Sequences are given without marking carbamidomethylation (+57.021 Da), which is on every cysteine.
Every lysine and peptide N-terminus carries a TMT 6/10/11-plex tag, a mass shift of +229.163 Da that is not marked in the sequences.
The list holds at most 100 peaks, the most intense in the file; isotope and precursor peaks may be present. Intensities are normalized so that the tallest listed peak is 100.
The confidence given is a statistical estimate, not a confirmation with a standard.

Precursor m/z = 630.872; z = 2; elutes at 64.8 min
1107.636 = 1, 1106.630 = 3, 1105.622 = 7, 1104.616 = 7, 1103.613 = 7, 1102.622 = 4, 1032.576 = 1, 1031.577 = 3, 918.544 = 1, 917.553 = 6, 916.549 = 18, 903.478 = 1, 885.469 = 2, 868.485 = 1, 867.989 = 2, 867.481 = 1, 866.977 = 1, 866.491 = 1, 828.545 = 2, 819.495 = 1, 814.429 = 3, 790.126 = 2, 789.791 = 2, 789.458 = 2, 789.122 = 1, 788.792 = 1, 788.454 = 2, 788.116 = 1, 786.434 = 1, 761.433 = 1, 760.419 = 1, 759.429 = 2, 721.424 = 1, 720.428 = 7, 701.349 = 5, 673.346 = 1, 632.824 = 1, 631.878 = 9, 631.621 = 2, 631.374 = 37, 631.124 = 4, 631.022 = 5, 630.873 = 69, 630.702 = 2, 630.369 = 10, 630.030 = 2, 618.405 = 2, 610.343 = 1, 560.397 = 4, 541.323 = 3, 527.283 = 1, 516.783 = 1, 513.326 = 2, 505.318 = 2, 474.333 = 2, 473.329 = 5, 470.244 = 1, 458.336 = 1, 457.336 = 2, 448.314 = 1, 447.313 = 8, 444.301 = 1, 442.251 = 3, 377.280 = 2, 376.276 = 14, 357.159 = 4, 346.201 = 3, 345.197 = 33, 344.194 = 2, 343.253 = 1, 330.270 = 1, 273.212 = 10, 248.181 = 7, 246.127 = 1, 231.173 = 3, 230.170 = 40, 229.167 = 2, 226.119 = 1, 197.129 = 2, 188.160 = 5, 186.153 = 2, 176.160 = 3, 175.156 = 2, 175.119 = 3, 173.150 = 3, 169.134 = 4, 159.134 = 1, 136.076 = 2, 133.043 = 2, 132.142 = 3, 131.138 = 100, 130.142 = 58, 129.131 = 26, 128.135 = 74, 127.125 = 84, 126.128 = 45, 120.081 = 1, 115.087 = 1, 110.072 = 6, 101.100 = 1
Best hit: DPVCLAK
Probability correct: 0.99
PTMs: only the fixed ones
Elemental formula: C50[13C]8H99N11[15N]2O15S
Calculated mass: 1259.7313 Da
Species: Bos taurus
Precursor neutral mass: 1259.729 Da
Assigned peaks: 126.128: reporter, 127.125: reporter, 128.135: reporter, 129.131: reporter, 130.142: reporter, 131.138: reporter, 132.142: reporter iso1, 133.043: imm(C(cam)), 230.170: intact tag, 231.173: intact tag iso1, 345.197: b1, 346.201: b1 iso1, 357.159: int PVC, 376.276: y1, 377.280: y1 iso1, 442.251: b2, 447.313: y2, 448.314: y2 iso1, 470.244: int PVCL, 513.326: a3, 541.323: b3, 560.397: y3, 630.873: p²⁺, 631.374: p²⁺ iso1, 631.878: p²⁺ iso2, 701.349: b4, 720.428: y4, 786.434: a5, 814.429: b5, 819.495: y5, 885.469: b6, 916.549: y6, 917.553: y6 iso1

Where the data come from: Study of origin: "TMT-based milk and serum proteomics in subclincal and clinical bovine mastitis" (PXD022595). This one is from Bos taurus. Recorded for this sample: material: serum. Proteolytic enzyme: trypsin. The mass spectrometer was Q Exactive.